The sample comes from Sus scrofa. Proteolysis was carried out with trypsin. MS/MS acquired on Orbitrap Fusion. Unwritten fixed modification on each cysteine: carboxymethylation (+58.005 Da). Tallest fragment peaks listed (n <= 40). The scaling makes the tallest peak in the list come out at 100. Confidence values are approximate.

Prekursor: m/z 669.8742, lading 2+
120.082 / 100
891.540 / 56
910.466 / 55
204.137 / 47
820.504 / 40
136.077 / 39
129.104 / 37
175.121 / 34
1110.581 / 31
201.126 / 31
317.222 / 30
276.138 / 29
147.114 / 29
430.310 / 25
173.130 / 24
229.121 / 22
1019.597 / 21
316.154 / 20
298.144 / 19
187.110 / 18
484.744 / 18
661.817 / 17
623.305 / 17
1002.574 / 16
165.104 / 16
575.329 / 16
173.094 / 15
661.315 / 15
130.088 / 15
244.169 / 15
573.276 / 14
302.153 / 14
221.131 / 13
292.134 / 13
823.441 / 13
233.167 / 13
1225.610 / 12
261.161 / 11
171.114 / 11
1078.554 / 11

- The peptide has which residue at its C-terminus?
  Lysine, written K.

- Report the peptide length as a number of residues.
  Number of residues: 12.

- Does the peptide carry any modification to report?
  No, nothing to report.

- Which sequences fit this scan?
  ATFQAYQVLIGK [confident]

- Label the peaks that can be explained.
  immonium F at 120.082; y8 at 891.540; y2 at 204.137; y7 at 820.504; immonium Y at 136.077; y1-H2O at 129.104; y3 at 317.222; internal-FQ at 276.138; y1 at 147.114; y4 at 430.310; y9 at 1019.597; y2-NH3 at 187.110; y9-NH3 at 1002.574; y10-NH3++ at 575.329; b2 at 173.094; y1-NH3 at 130.088; b3-H2O at 302.153; internal-YQ at 292.134; internal-IG at 171.114

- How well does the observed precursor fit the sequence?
  m/z calculated: 669.8744. Resulting error: -0.4 ppm.

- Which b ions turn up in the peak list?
  b2.

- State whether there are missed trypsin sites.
  None present.